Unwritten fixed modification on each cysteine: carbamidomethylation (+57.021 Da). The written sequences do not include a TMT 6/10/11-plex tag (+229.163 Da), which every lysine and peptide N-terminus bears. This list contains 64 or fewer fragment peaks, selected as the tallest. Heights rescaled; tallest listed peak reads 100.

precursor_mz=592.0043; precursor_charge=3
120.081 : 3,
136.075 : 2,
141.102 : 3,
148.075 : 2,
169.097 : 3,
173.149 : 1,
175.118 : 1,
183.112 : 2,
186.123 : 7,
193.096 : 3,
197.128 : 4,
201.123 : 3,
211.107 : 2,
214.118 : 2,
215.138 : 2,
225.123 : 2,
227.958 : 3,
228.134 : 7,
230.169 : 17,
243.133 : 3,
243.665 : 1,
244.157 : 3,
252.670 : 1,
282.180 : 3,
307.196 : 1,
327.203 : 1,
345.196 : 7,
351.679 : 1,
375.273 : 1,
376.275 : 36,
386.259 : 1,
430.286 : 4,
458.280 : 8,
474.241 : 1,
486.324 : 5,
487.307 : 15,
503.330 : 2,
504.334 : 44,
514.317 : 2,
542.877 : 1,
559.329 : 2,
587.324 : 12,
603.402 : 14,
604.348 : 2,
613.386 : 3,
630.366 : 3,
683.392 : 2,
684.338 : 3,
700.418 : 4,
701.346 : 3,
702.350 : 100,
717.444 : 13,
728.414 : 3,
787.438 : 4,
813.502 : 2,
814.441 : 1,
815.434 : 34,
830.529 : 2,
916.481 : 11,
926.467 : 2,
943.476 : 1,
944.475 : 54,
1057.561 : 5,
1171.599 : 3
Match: DIEDLELNVQK
Estimated confidence: 99%
Theoretical neutral mass: 1772.9926 Da
Bonds covered: 10 of 10
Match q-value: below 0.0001
Measured neutral mass: 1772.991 Da
Order taken from the database: none
Fragment annotation: int. NV-CO 186.123, int. NV 214.118, int. IE-CO 215.138, int. IE-H2O 225.123, int. LN 228.134, whole tag 230.169, int. IE 243.133, y2-NH3++ 244.157, y2++ 252.670, int. LNV 327.203, b1+ 345.196, y1+ 376.275, a2+ 430.286, b2+ 458.280, y2-H2O+ 486.324, y2-NH3+ 487.307, y2+ 504.334, a3+ 559.329, b3+ 587.324, y3+ 603.402, b4-H2O+ 684.338, y4-NH3+ 700.418, b4+ 702.350, y4+ 717.444, a5+ 787.438, y5-NH3+ 813.502, b5+ 815.434, y5+ 830.529, a6+ 916.481, b6-H2O+ 926.467, b6+ 944.475, b7+ 1057.561, b8+ 1171.599

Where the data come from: Taxonomy: Drosophila melanogaster. The sample: material: embryos; time: 18-24 h after egg laying; extract: anti-HA immunoprecipitation; mixed conditions: BRWD3-HA IP and Oregon-R control IP, 3 replicates each. Proteolysis was carried out with trypsin. The measurements used Orbitrap Fusion as the mass spectrometer and HCD for fragmentation.